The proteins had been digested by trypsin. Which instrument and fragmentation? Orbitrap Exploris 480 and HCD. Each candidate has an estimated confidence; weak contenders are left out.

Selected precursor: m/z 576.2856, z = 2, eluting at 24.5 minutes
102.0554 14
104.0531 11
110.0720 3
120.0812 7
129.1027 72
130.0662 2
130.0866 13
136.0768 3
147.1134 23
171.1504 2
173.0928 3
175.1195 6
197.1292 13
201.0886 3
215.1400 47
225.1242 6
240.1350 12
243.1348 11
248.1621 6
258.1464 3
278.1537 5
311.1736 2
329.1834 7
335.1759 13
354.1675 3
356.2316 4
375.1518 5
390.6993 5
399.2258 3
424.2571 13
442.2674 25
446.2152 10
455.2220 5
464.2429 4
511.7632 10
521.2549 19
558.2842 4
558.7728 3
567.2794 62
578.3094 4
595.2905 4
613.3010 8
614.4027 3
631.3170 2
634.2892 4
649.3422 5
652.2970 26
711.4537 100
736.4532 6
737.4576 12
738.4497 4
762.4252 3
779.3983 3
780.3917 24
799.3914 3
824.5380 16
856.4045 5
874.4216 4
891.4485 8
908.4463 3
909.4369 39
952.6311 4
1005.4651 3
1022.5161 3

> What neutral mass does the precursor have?
Computed: 1150.557 Da. Method: (m/z − 1.00728) × 2.

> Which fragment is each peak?
147.1134  y1 +K
278.1537  y2 +M
335.1759  y3 +G
521.2549  y4 +W
652.2970  y5 +M
780.3917  y6 +K
390.6993  y6 2+
909.4369  y7 +E
455.2220  y7 2+
1022.5161  y8 +L
511.7632  y8 2+
243.1348  b2 +EL
631.3170  b5 +EKM
874.4216  b7 +WG
1005.4651  b8 +M
129.1027  y1-H2O
130.0866  y1-NH3
446.2152  y7-H2O 2+
225.1242  b2-H2O
354.1675  b3-H2O
613.3010  b5-H2O
799.3914  b6-H2O
856.4045  b7-H2O
102.0554  a1
215.1400  a2
567.2794  p-H2O 2+
240.1350  internal EK-H2O
258.1464  internal EK
375.1518  internal MWG
104.0531  imm. M

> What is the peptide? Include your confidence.
ELEKMWGMK
Assignment confidence: almost certain
Close rivals: nothing close

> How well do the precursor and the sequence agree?
m/z calculated: 576.2830. Resulting error: +4.5 ppm.

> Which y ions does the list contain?
y1, y2, y3, y4, y5, y6, y7 and y8.

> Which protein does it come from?
Phenylacetate-coenzyme A ligase (SAMN02745219_02829, A0A1M6KAR2, Desulfofundulus thermosubterraneus), residues 221 to 229.